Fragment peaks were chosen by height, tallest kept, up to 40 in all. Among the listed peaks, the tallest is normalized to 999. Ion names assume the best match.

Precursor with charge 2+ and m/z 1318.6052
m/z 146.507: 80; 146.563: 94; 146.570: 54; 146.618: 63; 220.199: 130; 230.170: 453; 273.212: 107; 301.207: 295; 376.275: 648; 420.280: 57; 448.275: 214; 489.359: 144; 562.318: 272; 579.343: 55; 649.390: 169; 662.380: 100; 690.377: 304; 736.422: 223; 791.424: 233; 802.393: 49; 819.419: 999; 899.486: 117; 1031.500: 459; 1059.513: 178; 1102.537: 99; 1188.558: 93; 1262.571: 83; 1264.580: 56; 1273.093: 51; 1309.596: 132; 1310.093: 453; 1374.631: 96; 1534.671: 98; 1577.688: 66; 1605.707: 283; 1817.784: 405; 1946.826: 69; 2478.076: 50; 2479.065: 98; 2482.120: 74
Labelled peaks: y1 +K[TMT6plex] at 376.275, y2 +I at 489.359, y3 +C[Carbamidomethyl] at 649.390, y4 +S at 736.422, y5 +Y at 899.486, y6 +C[Carbamidomethyl] at 1059.513, y7 +E at 1188.558, y8 +W at 1374.631, y9 +C[Carbamidomethyl] at 1534.671, y10 +A at 1605.707, y12 +PD at 1817.784, y13 +E at 1946.826, b1 +[TMT6plex]-A at 301.207, b2 +F at 448.275, b3 +N at 562.318, b4 +Q at 690.377, b5 +E at 819.419, b7 +PD at 1031.500, b8 +A at 1102.537, b9 +C[Carbamidomethyl] at 1262.571, b11 +WE at 1577.688, b5-17 at 802.393, a1 at 273.212, a2 at 420.280, a4 at 662.380, a5 at 791.424, prec-18^2 at 1309.596, prec-17^2 at 1310.093, cleaved tag at 230.170
Best hit: [TMT6plex]-AFNQEPDAC[Carbamidomethyl]WEC[Carbamidomethyl]YSC[Carbamidomethyl]IK[TMT6plex]
Posterior probability: 99%
Alternatives: none close
Error: +1.8 ppm | Share of listed intensity explained: 90% | Backbone bonds with an ion: 15 of 16 | Protein match: Adenylyl-sulfate reductase subunit beta (aprB, A0A6P1ZM66) | Position in protein: 39-55 | Species: Oceanidesulfovibrio marinus | Observed mass: 2635.196 Da | Stretches of unproven order: P6-D7

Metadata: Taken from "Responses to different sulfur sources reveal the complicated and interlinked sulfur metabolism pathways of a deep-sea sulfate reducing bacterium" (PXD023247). The sample material stems from Oceanidesulfovibrio marinus. Enzyme used for proteolysis: trypsin. MS instrument: Q Exactive Plus | fragmentation: HCD.